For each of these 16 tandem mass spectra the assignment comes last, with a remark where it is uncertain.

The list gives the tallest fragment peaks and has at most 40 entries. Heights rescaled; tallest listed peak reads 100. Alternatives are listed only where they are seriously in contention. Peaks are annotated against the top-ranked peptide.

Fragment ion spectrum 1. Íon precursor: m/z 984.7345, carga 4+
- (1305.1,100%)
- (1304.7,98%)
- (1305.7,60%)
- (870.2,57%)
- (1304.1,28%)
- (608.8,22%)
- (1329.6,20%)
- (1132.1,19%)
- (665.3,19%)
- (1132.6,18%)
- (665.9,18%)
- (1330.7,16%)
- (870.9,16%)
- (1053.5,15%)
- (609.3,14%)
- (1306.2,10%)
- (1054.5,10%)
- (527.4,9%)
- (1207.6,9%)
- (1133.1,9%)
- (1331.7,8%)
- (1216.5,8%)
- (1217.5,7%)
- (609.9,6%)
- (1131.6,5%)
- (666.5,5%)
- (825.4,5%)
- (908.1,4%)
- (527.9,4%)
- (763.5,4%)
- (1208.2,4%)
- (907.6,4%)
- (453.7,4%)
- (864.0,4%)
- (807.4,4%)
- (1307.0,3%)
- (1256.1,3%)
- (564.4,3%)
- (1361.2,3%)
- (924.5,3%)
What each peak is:
m/z 527.4: b7++
m/z 564.4: b3
m/z 608.8: b8++
m/z 665.3: y18+++ or b9++
m/z 807.4: b5-H2O
m/z 825.4: b5
m/z 870.2: y24+++ or y8
m/z 924.5: b6
m/z 1053.5: b7
m/z 1054.5: b7 M+1
m/z 1131.6: y21++
m/z 1216.5: b8
m/z 1217.5: b8 M+1
m/z 1256.1: y23++
m/z 1304.7: y24++
m/z 1329.6: b9
m/z 1330.7: b9 M+1
m/z 1361.2: y25++
Candidates, best first:
- [+304.2071]-DGSC[+57.0215]TVEYIPFTPGDYDVNITFGGRPIPGSPFR - good
PTMs: a TMTpro tag on the N-terminus and carbamidomethylation on C4
Molecular formula: C172[13C]7H264N42[15N]2O54S
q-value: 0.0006
Source protein: Filamin-C (FLNC, Q14315)
Measured neutral mass: 3934.909 Da

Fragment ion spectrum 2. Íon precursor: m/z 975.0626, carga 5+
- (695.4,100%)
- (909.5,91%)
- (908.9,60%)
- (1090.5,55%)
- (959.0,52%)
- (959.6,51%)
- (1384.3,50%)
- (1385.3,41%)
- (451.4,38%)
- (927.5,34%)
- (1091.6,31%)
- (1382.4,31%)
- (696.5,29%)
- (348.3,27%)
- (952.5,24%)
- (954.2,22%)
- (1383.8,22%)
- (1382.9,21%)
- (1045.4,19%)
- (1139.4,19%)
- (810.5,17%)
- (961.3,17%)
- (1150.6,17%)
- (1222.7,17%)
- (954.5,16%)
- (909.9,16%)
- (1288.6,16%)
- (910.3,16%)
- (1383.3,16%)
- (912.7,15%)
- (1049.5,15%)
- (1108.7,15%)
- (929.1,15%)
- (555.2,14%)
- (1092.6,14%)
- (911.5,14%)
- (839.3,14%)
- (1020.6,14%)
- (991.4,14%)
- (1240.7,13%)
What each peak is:
m/z 348.3: y3++
m/z 451.4: y1
m/z 695.4: y3
m/z 696.5: y3 M+1
m/z 810.5: y4
m/z 908.9: b12++
m/z 909.5: b5-H2O
m/z 911.5: y5
m/z 927.5: b5
m/z 959.0: y14++
m/z 1090.5: b6
m/z 1091.6: b6 M+1
Candidates, best first:
- [+304.2071]-MAYQEYPNSQNWPEDTNFC[+57.0215]FQPEQVVDPIQTDPFK[+304.2071] - tentative
Measured neutral mass: 4870.277 Da

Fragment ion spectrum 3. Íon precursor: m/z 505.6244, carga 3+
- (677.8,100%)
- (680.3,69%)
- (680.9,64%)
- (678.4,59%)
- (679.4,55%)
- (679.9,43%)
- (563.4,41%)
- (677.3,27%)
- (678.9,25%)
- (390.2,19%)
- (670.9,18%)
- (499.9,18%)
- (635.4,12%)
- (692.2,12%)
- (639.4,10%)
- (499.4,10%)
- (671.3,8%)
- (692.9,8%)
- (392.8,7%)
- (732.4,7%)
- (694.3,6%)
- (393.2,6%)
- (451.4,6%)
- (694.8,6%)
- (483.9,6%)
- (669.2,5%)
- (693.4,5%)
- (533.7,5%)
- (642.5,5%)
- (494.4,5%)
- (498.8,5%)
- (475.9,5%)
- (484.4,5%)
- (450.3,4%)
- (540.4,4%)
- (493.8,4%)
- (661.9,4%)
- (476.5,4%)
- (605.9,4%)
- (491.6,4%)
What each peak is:
m/z 390.2: y4
m/z 499.9: parent-H2O+++
m/z 540.4: y7++
m/z 563.4: b4++
m/z 635.4: b6++
m/z 670.9: b7++
Candidates, best first:
- [+304.2071]-MK[+304.2071]QEGSAR - good
PTMs: a TMTpro tag on the N-terminus and a TMTpro tag on K2
Molecular formula: C51[13C]14H113N15[15N]4O19S
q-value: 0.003
Source protein: 26S proteasome non-ATPase regulatory subunit 3 (PSMD3, O43242)
Measured neutral mass: 1513.851 Da

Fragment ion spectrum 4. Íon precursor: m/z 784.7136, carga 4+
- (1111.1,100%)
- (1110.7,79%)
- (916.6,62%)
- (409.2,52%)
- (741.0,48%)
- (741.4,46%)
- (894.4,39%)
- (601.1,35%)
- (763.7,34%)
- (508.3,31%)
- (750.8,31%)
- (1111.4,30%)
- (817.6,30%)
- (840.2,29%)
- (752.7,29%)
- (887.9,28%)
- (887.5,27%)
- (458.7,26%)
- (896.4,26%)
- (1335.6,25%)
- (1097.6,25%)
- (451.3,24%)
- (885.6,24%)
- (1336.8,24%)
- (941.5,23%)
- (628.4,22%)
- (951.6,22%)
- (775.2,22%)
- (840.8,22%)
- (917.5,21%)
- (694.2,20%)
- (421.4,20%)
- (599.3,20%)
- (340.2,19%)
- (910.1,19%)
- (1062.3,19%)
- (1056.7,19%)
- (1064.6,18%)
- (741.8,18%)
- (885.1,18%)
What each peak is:
m/z 421.4: y7++
m/z 458.7: b6++
m/z 741.0: y17+++
m/z 817.6: b5
m/z 916.6: b6
m/z 917.5: b6 M+1
m/z 1062.3: y16++
m/z 1111.1: y17++
m/z 1335.6: y12
m/z 1336.8: y12 M+1
Candidates, best first:
- [+304.2071]-IAAQEVPIEIK[+304.2071]PVNPSPLSQLQR - good
PTMs: a TMTpro tag on the N-terminus and a TMTpro tag on K11
Molecular formula: C129[13C]14H241N33[15N]4O40
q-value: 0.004
Source protein: Acyl-coenzyme A thioesterase 8 (ACOT8, O14734)
Measured neutral mass: 3134.825 Da

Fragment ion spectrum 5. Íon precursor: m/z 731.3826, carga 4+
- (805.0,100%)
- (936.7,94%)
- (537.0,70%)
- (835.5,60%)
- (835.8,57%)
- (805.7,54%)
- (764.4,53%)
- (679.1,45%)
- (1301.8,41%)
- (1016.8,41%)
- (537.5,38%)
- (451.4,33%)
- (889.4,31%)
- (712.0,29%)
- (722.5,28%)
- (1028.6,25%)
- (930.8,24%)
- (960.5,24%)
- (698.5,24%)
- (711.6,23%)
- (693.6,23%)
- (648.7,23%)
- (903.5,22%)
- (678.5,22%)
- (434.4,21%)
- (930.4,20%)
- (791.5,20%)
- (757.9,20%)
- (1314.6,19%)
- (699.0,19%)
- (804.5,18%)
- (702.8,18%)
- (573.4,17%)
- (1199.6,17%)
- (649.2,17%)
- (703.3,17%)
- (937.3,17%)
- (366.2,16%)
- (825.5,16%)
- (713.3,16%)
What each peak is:
m/z 764.4: b5
m/z 805.0: b10++
m/z 889.4: y9
m/z 903.5: b12++
m/z 960.5: b7 or y10
m/z 1199.6: y13-H2O
m/z 1314.6: y14
Candidates, best first:
- [+304.2071]-VGDSTPVSEK[+304.2071]PVSAAVDANASESP - tentative
Measured neutral mass: 2921.501 Da

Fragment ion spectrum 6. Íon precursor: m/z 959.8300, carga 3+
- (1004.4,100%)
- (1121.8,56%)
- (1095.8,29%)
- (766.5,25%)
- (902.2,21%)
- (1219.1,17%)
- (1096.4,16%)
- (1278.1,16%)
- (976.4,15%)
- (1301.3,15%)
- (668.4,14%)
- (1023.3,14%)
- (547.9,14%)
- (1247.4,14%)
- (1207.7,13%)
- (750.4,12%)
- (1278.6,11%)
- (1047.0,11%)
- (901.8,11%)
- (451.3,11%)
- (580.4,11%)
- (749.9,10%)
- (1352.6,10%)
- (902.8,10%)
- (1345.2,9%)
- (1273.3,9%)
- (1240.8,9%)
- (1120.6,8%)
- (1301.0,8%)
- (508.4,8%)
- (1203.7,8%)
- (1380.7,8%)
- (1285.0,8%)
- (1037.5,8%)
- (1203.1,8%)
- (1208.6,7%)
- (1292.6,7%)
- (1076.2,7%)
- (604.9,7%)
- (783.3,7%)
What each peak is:
m/z 547.9: b7++
m/z 668.4: b9++
m/z 1023.3: y8
m/z 1120.6: y9
m/z 1207.7: b8
m/z 1208.6: b8 M+1
m/z 1292.6: y11
m/z 1352.6: b21++
Candidates, best first:
- [+304.2071]-TILQGNYIQYSGDPLQDFTLMR - tentative
Measured neutral mass: 2876.468 Da

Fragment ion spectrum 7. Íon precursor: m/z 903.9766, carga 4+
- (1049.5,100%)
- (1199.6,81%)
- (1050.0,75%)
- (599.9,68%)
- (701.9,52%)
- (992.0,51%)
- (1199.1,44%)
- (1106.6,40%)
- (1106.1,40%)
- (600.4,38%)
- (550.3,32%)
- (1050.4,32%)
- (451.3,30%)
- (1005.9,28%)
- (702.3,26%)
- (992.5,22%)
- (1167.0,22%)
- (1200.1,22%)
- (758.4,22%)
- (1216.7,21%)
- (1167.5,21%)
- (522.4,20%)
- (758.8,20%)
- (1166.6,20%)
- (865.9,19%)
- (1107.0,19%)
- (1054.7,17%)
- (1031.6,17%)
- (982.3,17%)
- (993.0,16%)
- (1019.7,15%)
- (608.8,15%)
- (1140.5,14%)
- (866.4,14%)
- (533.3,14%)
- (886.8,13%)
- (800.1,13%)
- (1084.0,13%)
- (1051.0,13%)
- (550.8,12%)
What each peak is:
m/z 451.3: y1
m/z 533.3: b2 or y6++
m/z 800.1: y17+++
m/z 992.0: y14++
m/z 1049.5: y15++
m/z 1106.6: y16++
m/z 1199.6: y17++
m/z 1216.7: b9
Candidates, best first:
- [+304.2071]-EVPAESVTVWIDPLDATQEYTEDLRK[+304.2071] - good
PTMs: a TMTpro tag on the N-terminus and a TMTpro tag on K26
Molecular formula: C149[13C]14H256N34[15N]4O53
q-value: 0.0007
Source protein: Golgi-resident adenosine 3',5'-bisphosphate 3'-phosphatase (BPNT2, Q9NX62)
Measured neutral mass: 3611.877 Da

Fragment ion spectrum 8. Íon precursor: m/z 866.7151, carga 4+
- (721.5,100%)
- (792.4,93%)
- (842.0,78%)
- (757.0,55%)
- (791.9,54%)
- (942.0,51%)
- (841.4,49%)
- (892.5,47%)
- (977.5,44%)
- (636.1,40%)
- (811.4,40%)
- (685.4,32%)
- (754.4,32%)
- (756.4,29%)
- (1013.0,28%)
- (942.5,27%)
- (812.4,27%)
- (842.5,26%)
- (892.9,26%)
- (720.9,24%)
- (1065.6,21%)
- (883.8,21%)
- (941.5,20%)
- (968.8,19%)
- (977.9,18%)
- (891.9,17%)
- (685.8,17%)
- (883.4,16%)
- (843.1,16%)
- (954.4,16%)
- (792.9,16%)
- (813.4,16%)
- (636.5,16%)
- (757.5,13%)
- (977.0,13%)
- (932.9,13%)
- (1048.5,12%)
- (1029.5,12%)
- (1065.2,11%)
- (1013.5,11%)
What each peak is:
m/z 636.1: b10++
m/z 685.4: b11++
m/z 720.9: b12++
m/z 754.4: y8
m/z 756.4: y19++ or b13++
m/z 791.9: b14++
m/z 811.4: y9
m/z 812.4: y9 M+1
m/z 841.4: b15++
m/z 891.9: y22++
m/z 941.5: y23++
m/z 977.0: y24++ or b18++
m/z 1029.5: b7
Candidates, best first:
- [+42.0106]-AASK[+304.2071]PVEAAVVAAAVPSSGSGVGGGGTAGPGTGGLPR - good
PTMs: acetylation on the N-terminus and a TMTpro tag on K4
Molecular formula: C142[13C]7H248N42[15N]2O50
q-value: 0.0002
Source protein: Mitochondrial import receptor subunit TOM70 (TOMM70, O94826)
Measured neutral mass: 3462.831 Da

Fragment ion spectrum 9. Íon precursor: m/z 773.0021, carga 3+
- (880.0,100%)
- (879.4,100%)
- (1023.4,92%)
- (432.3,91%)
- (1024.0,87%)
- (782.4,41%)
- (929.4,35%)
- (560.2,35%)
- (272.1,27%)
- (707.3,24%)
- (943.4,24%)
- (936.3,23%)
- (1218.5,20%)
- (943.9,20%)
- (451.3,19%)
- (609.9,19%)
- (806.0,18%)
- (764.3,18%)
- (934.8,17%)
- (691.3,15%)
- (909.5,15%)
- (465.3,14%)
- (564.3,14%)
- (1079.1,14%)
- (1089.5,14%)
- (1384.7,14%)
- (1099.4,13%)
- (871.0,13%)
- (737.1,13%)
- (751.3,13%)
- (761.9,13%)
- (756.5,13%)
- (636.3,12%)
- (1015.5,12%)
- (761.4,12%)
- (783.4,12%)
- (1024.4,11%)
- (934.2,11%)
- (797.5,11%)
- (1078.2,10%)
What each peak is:
m/z 272.1: y2
m/z 432.3: y3
m/z 465.3: b5++
m/z 560.2: y4
m/z 609.9: b7++
m/z 636.3: b3-H2O
m/z 691.3: b8++
m/z 707.3: y5
m/z 764.3: b4-H2O
m/z 782.4: b4
m/z 783.4: b4 M+1
m/z 806.0: b10++
m/z 879.4: b11++
m/z 929.4: b5
m/z 936.3: y7
m/z 943.4: b12++
m/z 1023.4: b13++
m/z 1089.5: b6
m/z 1099.4: y8
m/z 1218.5: b7
Candidates, best first:
- [+304.2071]-YEGQFC[+57.0215]EYDNFQC[+57.0215]PR - firm
PTMs: a TMTpro tag on the N-terminus, carbamidomethylation on C6 and carbamidomethylation on C13
Molecular formula: C95[13C]7H142N24[15N]2O32S2
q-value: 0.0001
Source protein: Integrin beta-4 (ITGB4, P16144)
Measured neutral mass: 2315.984 Da

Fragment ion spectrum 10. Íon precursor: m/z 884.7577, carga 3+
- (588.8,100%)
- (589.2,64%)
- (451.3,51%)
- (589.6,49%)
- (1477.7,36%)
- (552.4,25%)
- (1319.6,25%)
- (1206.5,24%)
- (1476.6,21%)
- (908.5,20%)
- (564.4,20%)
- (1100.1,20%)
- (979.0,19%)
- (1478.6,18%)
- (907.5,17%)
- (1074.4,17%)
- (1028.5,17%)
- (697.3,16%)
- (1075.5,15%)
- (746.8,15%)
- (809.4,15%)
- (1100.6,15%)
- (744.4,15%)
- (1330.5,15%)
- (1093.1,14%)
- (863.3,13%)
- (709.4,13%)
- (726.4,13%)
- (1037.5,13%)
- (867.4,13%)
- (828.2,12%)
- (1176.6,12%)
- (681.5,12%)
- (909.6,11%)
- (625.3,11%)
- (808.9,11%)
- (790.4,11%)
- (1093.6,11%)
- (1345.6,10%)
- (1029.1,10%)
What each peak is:
m/z 451.3: y1
m/z 552.4: y2
m/z 588.8: y8++
m/z 681.5: y3
m/z 697.3: b7
m/z 746.8: y10++
m/z 790.4: y11++
m/z 979.0: y14++
m/z 1074.4: b10
m/z 1176.6: y8
m/z 1330.5: b12-NH3
m/z 1476.6: b13
Candidates, best first:
- [+42.0106]-ALNGAEVDDFSWEPPTEAETK[+304.2071] - good
PTMs: acetylation on the N-terminus and a TMTpro tag on K21
Molecular formula: C111[13C]7H175N25[15N]2O42
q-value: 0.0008
Source protein: Protein ZNRD2 (ZNRD2, O60232)
Measured neutral mass: 2651.251 Da

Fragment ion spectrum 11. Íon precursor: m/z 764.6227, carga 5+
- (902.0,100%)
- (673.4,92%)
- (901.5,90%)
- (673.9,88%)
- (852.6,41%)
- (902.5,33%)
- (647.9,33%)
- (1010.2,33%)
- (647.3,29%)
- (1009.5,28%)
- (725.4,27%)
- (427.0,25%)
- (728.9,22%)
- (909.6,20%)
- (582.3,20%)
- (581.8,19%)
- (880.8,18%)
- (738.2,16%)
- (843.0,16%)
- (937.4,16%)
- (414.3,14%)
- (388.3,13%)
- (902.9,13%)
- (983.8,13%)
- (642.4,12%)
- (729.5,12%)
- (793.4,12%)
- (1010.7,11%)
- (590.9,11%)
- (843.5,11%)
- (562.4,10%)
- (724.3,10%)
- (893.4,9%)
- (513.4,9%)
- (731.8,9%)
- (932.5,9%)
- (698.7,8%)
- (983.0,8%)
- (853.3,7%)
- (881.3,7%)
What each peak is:
m/z 414.3: y4
m/z 427.0: y8++
m/z 513.4: y5
m/z 642.4: y6
m/z 843.0: y21+++
m/z 852.6: y8
m/z 853.3: y17++
m/z 880.8: y22+++
m/z 901.5: y18++
m/z 909.6: y9
m/z 983.0: y25+++
m/z 1009.5: b14++
Candidates, best first:
- [+304.2071]-GVNIGGAGSYIYEK[+304.2071]PLAEGPQVTGPIEVPAAR - good
PTMs: a TMTpro tag on the N-terminus and a TMTpro tag on K14
Molecular formula: C160[13C]14H278N40[15N]4O51
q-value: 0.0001
Source protein: Cysteine-rich protein 2 (CRIP2, P52943)
Measured neutral mass: 3818.077 Da

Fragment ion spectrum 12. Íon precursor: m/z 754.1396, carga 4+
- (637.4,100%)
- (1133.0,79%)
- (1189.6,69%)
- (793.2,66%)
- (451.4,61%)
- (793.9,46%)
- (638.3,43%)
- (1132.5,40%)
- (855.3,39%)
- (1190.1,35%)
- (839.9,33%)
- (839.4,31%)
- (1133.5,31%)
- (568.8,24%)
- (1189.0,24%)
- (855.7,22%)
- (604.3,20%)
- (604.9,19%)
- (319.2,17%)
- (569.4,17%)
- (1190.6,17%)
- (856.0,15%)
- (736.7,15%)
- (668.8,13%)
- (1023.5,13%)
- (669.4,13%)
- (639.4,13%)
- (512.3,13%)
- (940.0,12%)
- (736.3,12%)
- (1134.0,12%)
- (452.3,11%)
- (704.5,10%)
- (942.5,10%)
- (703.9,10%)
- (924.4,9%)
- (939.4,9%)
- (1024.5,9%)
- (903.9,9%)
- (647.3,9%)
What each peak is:
m/z 319.2: y2++
m/z 451.4: y1
m/z 452.3: y1 M+1
m/z 637.4: y2
m/z 638.3: y2 M+1
m/z 647.3: y8++
m/z 839.4: y12++
m/z 903.9: y13++
m/z 924.4: b5
m/z 940.0: y14++
m/z 1023.5: b6
m/z 1024.5: b6 M+1
m/z 1133.0: b18++
m/z 1189.0: b19++
Candidates, best first:
- [+304.2071]-IDFEDVIAEPEGTHSFDGIWK[+304.2071] - good
PTMs: a TMTpro tag on the N-terminus and a TMTpro tag on K21
Molecular formula: C126[13C]14H207N27[15N]4O42
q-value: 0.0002
Source protein: Caveolin-1 (CAV1, Q03135)
Measured neutral mass: 3012.529 Da

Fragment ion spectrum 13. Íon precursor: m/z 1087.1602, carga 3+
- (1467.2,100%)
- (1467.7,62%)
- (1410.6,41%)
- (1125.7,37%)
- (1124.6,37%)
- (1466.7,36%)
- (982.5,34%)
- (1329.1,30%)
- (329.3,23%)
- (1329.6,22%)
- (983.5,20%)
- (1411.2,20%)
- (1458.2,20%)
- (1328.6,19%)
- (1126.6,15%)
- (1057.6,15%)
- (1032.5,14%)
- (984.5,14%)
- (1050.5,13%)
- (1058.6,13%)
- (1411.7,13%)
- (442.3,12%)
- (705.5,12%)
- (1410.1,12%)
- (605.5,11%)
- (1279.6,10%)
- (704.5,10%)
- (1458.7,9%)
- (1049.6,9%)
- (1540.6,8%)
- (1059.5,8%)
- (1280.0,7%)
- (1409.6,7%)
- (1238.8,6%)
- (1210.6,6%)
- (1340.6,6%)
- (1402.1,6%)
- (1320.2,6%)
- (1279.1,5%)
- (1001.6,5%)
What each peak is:
m/z 329.3: y3
m/z 442.3: y4
m/z 605.5: y5
m/z 704.5: y6
m/z 982.5: b6
m/z 983.5: b6 M+1
m/z 1057.6: y10
m/z 1210.6: b8
m/z 1410.1: b24++
m/z 1410.6: b10
Candidates, best first:
- [+304.2071]-TC[+57.0215]ETGEPMEAESGDTSSEGPAQVYLPGR - good
PTMs: a TMTpro tag on the N-terminus and carbamidomethylation on C2
Molecular formula: C128[13C]7H212N34[15N]2O53S2
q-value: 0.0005
Source protein: Glutamate-rich WD repeat-containing protein 1 (GRWD1, Q9BQ67)
Measured neutral mass: 3258.459 Da

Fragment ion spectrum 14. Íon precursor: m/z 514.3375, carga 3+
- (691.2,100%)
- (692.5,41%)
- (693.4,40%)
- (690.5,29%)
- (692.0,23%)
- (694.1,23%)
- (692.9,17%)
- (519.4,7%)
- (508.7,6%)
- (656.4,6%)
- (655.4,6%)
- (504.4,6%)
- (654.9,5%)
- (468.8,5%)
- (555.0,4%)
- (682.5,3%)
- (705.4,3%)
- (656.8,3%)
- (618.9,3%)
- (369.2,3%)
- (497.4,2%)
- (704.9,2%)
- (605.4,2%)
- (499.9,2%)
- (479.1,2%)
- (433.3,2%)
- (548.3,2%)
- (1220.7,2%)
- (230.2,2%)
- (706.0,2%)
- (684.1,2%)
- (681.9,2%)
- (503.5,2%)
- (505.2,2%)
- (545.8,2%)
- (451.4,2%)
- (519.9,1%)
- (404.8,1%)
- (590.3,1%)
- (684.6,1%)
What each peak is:
m/z 451.4: y1
m/z 504.4: b3
m/z 505.2: b3 M+1
m/z 508.7: parent-H2O+++
m/z 519.4: y4++
m/z 555.0: y5++
Candidates, best first:
- [+304.2071]-GAAPGK[+304.2071]K[+304.2071] - good
PTMs: a TMTpro tag on the N-terminus, a TMTpro tag on K6 and a TMTpro tag on K7
Molecular formula: C51[13C]21H124N12[15N]6O17
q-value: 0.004
Source protein: Mortality factor 4-like protein 1 (MORF4L1, Q9UBU8)
Measured neutral mass: 1539.991 Da

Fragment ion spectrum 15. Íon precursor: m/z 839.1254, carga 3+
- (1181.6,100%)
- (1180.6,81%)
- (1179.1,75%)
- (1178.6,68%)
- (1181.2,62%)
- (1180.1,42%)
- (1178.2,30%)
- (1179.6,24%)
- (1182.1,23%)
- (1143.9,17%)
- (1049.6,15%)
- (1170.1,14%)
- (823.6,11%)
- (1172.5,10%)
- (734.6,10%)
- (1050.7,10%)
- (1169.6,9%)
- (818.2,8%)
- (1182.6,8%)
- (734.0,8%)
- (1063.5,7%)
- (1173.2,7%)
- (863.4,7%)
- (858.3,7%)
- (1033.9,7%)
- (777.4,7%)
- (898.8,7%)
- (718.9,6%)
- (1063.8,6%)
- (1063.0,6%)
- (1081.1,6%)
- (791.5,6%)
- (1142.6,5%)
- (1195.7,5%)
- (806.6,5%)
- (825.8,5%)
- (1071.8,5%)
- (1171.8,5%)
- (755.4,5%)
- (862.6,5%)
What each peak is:
m/z 734.0: b12++
m/z 791.5: b6
m/z 823.6: y4
m/z 862.6: b7
m/z 898.8: y13++
m/z 1049.6: y6
m/z 1050.7: y6 M+1
Candidates, best first:
- [+304.2071]-SGTGIAAMSVMRPEQIMK[+304.2071] - good
PTMs: a TMTpro tag on the N-terminus and a TMTpro tag on K18
Molecular formula: C95[13C]14H189N25[15N]4O31S3
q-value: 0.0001
Source protein: V-type proton ATPase 16 kDa proteolipid subunit c (ATP6V0C, P27449)
Measured neutral mass: 2514.354 Da

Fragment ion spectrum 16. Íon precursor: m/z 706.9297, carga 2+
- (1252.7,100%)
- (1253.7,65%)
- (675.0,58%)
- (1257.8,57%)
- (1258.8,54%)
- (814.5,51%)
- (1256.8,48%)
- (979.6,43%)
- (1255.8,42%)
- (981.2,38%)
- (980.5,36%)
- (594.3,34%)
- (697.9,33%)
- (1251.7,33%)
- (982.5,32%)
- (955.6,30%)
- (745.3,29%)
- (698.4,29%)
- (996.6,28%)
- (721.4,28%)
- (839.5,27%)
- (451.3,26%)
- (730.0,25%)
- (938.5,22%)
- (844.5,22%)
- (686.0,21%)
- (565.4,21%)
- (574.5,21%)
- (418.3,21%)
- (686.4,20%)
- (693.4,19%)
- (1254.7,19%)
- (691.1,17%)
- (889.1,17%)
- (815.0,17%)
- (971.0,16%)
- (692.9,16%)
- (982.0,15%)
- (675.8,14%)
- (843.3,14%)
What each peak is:
m/z 574.5: b3
m/z 697.9: parent-H2O++
m/z 745.3: b5
m/z 839.5: y8
m/z 938.5: y9
m/z 955.6: b7
Candidates, best first:
- [+304.2071]-GLVGNPLPSVR - good
PTMs: a TMTpro tag on the N-terminus
Molecular formula: C57[13C]7H110N16[15N]2O17
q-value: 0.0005
Source protein: HEAT repeat-containing protein 1 (HEATR1, Q9H583)
Measured neutral mass: 1411.845 Da

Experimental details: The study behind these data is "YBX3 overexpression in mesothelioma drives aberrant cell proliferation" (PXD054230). The sample is from Homo sapiens. The study examines changes in RNA-binding proteins in malignant pleural mesothelioma using orthogonal organic phase separation (OOPS). Interfaces (RNA-bound proteins) and inputs (total proteome) of three patient-derived mesothelioma cell lines and healthy primary control cells grown under standard conditions were TMT-multiplexed and analysed, with each deposited result covering all cell lines. Sample details: material: cultured cells; mixed conditions: mesothelioma patient-derived cell lines 7T, 8T, 13T and healthy primary control cells. The digesting enzyme was trypsin. Acquired on Orbitrap Fusion Lumos with CID. The fragment scans are low resolution (about ±0.5 m/z).